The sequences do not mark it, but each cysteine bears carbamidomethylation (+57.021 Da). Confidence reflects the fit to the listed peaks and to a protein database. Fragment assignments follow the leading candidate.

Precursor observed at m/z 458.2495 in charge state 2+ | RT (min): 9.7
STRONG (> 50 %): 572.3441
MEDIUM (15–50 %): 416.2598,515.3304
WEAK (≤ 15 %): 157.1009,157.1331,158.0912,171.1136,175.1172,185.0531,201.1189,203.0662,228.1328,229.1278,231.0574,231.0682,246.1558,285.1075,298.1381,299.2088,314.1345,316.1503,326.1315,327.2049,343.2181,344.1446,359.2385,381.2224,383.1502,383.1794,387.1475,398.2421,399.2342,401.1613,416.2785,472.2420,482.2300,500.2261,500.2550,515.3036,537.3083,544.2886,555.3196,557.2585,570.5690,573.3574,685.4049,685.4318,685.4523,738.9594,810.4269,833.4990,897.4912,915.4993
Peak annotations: {"175.1172": "y1", "246.1558": "y2", "359.2385": "y3", "416.2598": "y4", "515.3304": "y5", "572.3441": "y6", "685.4318": "y7", "343.2181": "y7²⁺", "231.0574": "b2", "344.1446": "b3", "401.1613": "b4", "500.2261": "b5", "557.2585": "b6", "158.0912": "y1-NH3", "229.1278": "y2-NH3", "399.2342": "y4-NH3", "555.3196": "y6-NH3", "326.1315": "b3-H2O", "383.1502": "b4-H2O", "482.2300": "b5-H2O", "203.0662": "a2", "316.1503": "a3", "171.1136": "int. IG"}
Leading candidate: DDIGVGIAR (prob. 99%)
PTMs: none
Calculated mass: 914.4821 Da
Precursor mass error: +2.5 ppm
Share of listed intensity explained: 73%
Bond coverage: 7 of 8
Protein: Carbohydrate porin (YA0595_16715, A0AAW4E2F2)
Precursor neutral mass: 914.484 Da
Residues whose order the peaks leave open: none

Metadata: Sampled organism(s): Pseudomonas syringae. The proteins were cleaved with trypsin. Run on TripleTOF 5600.